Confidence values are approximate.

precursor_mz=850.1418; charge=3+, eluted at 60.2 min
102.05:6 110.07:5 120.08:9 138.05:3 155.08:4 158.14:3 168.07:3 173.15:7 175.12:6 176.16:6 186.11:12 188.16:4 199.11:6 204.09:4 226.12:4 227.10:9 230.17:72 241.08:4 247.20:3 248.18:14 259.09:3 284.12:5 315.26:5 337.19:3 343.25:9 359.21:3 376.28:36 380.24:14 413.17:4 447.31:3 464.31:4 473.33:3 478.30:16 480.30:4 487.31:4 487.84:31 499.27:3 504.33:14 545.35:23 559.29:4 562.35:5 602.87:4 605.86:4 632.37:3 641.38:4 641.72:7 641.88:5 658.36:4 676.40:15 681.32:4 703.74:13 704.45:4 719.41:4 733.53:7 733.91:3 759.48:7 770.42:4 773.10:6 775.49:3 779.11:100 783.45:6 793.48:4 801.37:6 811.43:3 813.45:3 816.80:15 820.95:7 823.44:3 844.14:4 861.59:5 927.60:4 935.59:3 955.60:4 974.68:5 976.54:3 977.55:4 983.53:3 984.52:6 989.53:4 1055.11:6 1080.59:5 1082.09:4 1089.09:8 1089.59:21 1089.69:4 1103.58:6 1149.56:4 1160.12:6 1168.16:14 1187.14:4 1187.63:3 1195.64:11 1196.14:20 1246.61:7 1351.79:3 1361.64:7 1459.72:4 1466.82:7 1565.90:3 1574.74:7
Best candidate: (+229.16)-IPEGEK(+100.02)VDFDDIQK(+229.16)K(+229.16)
P(correct): 0.85
Modifications: a TMT 6/10/11-plex tag on the N-terminus, succinylation on K6, a TMT 6/10/11-plex tag on K14 and a TMT 6/10/11-plex tag on K15 | Elemental formula: C106[13C]12H189N22[15N]3O36 | Mass error: -0.2 ppm | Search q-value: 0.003 | Precursor neutral mass: 2547.404 Da | Order not shown by the fragments: P2-K6
Peak labels:
102.05  imm E
120.08  imm F
230.17  whole tag
284.12  internal PEG
315.26  a1
343.25  b1
376.28  y1
413.17  internal PEGE
487.84  y4^2
545.35  y5^2
602.87  y6^2
676.40  y7^2
733.53  y2
733.91  y8^2
783.45  y9^2
844.14  precursor-18^3
861.59  y3
974.68  y4
983.53  b6
1103.58  y14^2
1351.79  y7
1459.72  b10
1466.82  y8
1565.90  y9
1574.74  b11

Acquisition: Organism(s): Mus musculus. Sample details: strain: C57BL/6J; material: quadriceps muscle; extract: TiO2 phosphopeptide enrichment (acetyl-lysine flow-through); sex: female; mixed groups: young, aged, aged + Corylin, pooled reference. Digestion protease: trypsin. The data come from Orbitrap Fusion Lumos.